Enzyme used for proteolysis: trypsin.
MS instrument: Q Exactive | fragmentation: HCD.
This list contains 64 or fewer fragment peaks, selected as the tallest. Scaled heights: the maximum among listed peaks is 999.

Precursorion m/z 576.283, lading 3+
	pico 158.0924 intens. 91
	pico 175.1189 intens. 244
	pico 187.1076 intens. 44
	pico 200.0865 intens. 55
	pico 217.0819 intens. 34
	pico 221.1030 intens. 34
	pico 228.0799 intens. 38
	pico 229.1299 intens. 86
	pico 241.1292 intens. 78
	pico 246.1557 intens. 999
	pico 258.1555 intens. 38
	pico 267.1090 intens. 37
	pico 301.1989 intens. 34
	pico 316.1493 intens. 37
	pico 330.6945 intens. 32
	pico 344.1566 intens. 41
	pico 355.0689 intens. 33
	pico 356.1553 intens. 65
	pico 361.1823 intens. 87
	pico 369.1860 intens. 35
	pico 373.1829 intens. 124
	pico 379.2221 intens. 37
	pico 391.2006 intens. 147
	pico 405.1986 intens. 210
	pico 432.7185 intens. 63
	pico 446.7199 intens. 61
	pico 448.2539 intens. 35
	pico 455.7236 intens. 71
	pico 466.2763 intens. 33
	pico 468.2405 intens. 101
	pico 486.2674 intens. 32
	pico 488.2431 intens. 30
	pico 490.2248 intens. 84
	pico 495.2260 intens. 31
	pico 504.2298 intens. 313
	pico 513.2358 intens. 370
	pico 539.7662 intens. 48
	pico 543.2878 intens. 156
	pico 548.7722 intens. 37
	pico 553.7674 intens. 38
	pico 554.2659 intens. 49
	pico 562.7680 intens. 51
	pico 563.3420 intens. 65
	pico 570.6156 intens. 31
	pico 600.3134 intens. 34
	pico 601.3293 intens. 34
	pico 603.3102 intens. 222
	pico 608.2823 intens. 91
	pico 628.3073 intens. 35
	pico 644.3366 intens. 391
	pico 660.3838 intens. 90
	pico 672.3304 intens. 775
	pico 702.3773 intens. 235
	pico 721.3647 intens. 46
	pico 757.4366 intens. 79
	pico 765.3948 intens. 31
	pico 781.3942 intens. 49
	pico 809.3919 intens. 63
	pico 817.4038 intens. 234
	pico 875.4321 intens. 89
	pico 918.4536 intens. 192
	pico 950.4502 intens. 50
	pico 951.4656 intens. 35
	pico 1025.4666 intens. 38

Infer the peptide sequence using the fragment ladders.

For precursor m/z 576.283 and charge 3+: neutral mass 1725.827 Da.

Reading from the C-terminal end, the y series starts at water plus a proton (19.018):
y1 175.1189: +156.1011 = R
y2 246.1557: +71.0368 = A
y3 361.1823: +115.0266 = D
y4 490.2248: +129.0425 = E
y5 603.3102: +113.0854 = L/I
y6 702.3773: +99.0671 = V
y7 817.4038: +115.0265 = D
y8 918.4536: +101.0498 = T
What remains between the final y ion and the whole peptide (MH+)? 808.38 = an unresolved gap

b series, read from the N-terminus, starting from a proton (1.007):
b2 258.1555: +257.1482 = a mass that would fit E + K, or R + T
b3 373.1829: +115.0274 = D
b4 486.2674: +113.0845 = L/I
b5 543.2878: +57.0204 = G
b6 672.3304: +129.0426 = E
b7 809.3919: +137.0615 = H
b9 1025.4666: +216.0747 = a mass that would fit D + T, or E + S

Putting the steps together: {257.1482}DLGEHTDVLEDAR. This is not a full sequence. I and L are not distinguished.

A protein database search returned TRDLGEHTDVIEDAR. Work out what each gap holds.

257.1482: TR, 257.149 by calculation
Total: 1725.828 Da calculated, 1725.827 Da from the precursor.

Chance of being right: 99%
Assigned peaks: 175.1189 y1 | 246.1557 y2 | 361.1823 y3 | 490.2248 y4 | 603.3102 y5 | 702.3773 y6 | 817.4038 y7 | 918.4536 y8 | 258.1555 b2 | 373.1829 b3 | 486.2674 b4 | 543.2878 b5 | 672.3304 b6 | 809.3919 b7 | 405.1986 b7^2+ | 455.7236 b8^2+ | 1025.4666 b9 | 513.2358 b9^2+ | 562.7680 b10^2+ | 158.0924 y1-17 | 229.1299 y2-17 | 344.1566 y3-17 | 241.1292 b2-17 | 356.1553 b3-17 | 446.7199 b8-18^2+ | 504.2298 b9-18^2+ | 553.7674 b10-18^2+ | 644.3366 a6 | 781.3942 a7 | 217.0819 int. TD | 267.1090 int. EH | 316.1493 int. TDV | 554.2659 b10-18^2+ isotope